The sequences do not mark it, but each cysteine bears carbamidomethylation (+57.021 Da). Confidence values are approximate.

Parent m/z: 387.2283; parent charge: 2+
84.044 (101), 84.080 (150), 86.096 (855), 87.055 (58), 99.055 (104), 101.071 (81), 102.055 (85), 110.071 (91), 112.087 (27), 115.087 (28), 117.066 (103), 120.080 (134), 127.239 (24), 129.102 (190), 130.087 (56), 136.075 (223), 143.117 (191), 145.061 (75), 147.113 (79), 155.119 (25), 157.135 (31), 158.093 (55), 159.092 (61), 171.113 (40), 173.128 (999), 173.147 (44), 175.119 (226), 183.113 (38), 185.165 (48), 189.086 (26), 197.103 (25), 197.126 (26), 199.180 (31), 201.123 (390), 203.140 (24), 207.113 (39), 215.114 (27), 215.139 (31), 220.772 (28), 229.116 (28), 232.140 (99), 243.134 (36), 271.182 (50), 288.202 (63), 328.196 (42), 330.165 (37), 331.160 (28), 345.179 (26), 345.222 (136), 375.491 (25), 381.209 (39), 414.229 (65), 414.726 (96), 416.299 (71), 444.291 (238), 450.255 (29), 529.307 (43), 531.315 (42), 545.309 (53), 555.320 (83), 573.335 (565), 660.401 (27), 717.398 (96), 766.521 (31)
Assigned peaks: [(175.119, "y1"), (232.140, "y2"), (345.222, "y3"), (444.291, "y4"), (573.335, "y5"), (201.123, "b2"), (330.165, "b3"), (158.093, "y1-NH3"), (215.114, "y2-NH3"), (328.196, "y3-NH3"), (555.320, "y5-H2O"), (183.113, "b2-H2O"), (173.128, "a2"), (143.117, "int(LG-CO)"), (171.113, "int(LG)"), (215.139, "int(LE-CO)"), (229.116, "int(EV)"), (243.134, "int(LE)"), (84.044, "immonium E-H2O"), (86.096, "immonium L/I"), (102.055, "immonium E"), (112.087, "immonium R-NH3")]
First choice: SLEVLGR (firm)
Elemental formula: C33H60N10O11
Calculated mass: 772.4443 Da
Share of listed intensity explained: 63%
Bond coverage: 5 of 6
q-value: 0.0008
Precursor neutral mass: 772.442 Da

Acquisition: This sample is of Cricetulus griseus origin. The sample: strain: CHO-K1 (monoclonal antibody producing); material: cells; medium: SFM-II; treatment: 37 °C (no shift). Protease for the digest: trypsin. Instrument and fragmentation method: Orbitrap Eclipse, HCD.